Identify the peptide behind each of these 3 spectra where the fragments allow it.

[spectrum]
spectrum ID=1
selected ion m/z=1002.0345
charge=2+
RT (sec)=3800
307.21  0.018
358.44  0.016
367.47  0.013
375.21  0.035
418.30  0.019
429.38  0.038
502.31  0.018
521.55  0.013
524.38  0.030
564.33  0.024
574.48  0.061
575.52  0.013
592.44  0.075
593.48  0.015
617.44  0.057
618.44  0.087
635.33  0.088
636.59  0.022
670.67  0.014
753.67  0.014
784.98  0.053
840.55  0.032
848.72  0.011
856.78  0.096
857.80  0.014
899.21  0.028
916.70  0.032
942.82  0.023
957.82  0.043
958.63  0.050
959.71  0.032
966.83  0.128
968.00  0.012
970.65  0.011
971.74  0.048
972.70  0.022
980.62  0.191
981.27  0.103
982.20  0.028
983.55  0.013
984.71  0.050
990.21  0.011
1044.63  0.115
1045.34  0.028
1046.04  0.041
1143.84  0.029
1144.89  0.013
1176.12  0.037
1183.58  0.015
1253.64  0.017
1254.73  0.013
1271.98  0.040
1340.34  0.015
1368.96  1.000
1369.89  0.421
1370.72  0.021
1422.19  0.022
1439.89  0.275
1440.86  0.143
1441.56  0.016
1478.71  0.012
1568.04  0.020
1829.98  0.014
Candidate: (+43.01)-YTQKAPQVSTPTLVEAAR, probability 0.85
Mods: carbamylation on the N-terminus
Peak identities: 429.38 is y4-NH3 | 564.33 is b4 | 574.48 is b10++ | 617.44 is b5-H2O | 618.44 is b5-NH3 | 635.33 is b5 | 636.59 is y12++ | 856.78 is y8 | 857.80 is y8 isotope | 899.21 is y17++ | 942.82 is b8-NH3 | 957.82 is y9 | 1044.63 is y10 | 1143.84 is y11 | 1144.89 is y11 isotope | 1271.98 is y12 | 1368.96 is y13 | 1369.89 is y13 isotope | 1439.89 is y14 | 1568.04 is y15

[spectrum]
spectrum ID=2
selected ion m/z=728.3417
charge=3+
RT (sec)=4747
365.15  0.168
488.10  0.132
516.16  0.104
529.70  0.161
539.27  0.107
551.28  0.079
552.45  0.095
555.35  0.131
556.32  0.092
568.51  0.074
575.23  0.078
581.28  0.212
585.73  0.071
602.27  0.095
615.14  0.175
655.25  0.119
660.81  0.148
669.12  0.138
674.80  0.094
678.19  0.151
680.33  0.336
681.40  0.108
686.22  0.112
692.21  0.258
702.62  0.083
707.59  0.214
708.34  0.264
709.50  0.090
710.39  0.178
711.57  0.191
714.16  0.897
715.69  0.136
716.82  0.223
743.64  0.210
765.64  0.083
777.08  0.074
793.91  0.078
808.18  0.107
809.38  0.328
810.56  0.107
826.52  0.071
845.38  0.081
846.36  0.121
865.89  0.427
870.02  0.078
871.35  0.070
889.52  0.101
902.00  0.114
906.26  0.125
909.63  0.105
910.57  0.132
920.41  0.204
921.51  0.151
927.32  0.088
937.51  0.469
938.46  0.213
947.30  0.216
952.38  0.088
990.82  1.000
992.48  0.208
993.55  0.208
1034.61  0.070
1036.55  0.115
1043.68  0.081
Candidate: (+43.01)-C(+57.02)SYDEHAKLVQEVTDFAK, probability 0.80
Peak identities: 365.15 is y3 | 551.28 is b4-H2O | 575.23 is y10++ | 581.28 is y5 | 674.80 is y12++ | 680.33 is y6 | 681.40 is y6 isotope | 808.18 is y14++ | 809.38 is y7 | 810.56 is y7 isotope | 865.89 is y15++ | 906.26 is b7 | 920.41 is y8-NH3 | 921.51 is y8-NH3 isotope | 937.51 is y8 | 938.46 is y8 isotope | 990.82 is y17++ | 1036.55 is y9

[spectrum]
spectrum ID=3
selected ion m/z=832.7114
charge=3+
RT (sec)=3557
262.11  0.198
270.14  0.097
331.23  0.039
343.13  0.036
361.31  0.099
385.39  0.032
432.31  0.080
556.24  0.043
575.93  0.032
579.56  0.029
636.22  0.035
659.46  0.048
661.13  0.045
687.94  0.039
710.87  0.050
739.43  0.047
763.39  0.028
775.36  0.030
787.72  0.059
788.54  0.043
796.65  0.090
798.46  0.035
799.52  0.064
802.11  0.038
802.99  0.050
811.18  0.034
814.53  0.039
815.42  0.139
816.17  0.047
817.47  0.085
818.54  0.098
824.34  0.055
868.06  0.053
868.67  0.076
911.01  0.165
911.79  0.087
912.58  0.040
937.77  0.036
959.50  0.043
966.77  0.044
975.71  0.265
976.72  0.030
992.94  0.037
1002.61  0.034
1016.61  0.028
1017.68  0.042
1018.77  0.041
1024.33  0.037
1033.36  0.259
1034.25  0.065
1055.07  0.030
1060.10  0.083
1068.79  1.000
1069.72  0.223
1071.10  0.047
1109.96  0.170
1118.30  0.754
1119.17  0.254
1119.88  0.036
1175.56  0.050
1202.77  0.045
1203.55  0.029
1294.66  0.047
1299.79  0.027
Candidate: TC(+57.02)VADESAANC(+57.02)DK(+57.02)SLHTLFGDK, probability 0.75; else TC(+57.02)VADESAANC(+57.02)D(+57.02)KSLHTLFGDK, probability 0.10
The peaks do not settle the modification site.
Peak identities (first sequence): 262.11 is y2 or b2 | 343.13 is b3-H2O | 361.31 is b3 | 432.31 is b4 | 659.46 is y11++ | 739.43 is y12++ | 763.39 is b7 | 796.65 is y13++ | 817.47 is y7 | 911.01 is y16++ | 959.50 is b17++ | 975.71 is y17++ | 1017.68 is y9 | 1033.36 is y18++ | 1068.79 is y19++ | 1118.30 is y20++ or b20++ | 1175.56 is b21++ | 1202.77 is y10 | 1294.66 is b12

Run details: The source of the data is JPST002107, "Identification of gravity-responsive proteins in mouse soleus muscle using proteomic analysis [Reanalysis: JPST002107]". The sample was obtained from Mus musculus. Proteomic study of mouse soleus muscle under altered gravity (spaceflight, hypergravity and hindlimb unloading) to find gravity-responsive proteins linked to muscle and bone loss. Muscles from male C57BL/6J mice were analysed against matched controls, and soluble and insoluble protein fractions appear to have been measured separately. Digestion enzyme: trypsin. Spectra were acquired on LTQ Orbitrap Elite. Low-resolution MS/MS; allow 0.5 m/z on fragment masses.